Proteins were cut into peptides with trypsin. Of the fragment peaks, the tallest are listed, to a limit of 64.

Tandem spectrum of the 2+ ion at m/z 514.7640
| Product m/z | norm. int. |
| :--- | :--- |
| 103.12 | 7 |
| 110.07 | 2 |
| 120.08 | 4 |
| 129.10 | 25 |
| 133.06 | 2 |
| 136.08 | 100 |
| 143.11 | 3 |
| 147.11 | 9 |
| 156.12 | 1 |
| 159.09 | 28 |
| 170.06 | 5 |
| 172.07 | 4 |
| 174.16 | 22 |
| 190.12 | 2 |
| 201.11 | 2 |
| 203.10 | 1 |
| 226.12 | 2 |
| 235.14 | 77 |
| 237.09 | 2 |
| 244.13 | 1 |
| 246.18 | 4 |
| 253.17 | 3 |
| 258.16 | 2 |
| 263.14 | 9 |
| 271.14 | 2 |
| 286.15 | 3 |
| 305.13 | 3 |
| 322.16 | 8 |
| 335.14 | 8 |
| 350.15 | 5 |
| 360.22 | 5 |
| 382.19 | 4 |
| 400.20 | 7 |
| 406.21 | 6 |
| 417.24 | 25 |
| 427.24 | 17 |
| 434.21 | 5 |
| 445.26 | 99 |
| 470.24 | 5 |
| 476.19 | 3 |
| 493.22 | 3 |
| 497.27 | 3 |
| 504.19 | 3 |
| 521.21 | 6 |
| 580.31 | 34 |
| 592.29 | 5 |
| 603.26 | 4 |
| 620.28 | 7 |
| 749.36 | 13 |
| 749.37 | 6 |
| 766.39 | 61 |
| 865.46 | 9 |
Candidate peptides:
- YVWYGNVK - 0.99
Modified residues: none | Formula: C51H69N11O12 | Error: +0.7 ppm | Residues the ladder does not order: none
Matched peaks:
147.11  y1
246.18  y2
360.22  y3
417.24  y4
580.31  y5
766.39  y6
865.46  y7
263.14  b2
129.10  y1-H2O
749.36  y6-NH3
235.14  a2
172.07  GN internal
258.16  VW-CO internal
271.14  GNV internal
286.15  VW internal
322.16  WY-CO internal
335.14  YGN internal
350.15  WY internal
434.21  YGNV internal
521.21  WYGN internal
136.08  imm(Y)
159.09  imm(W)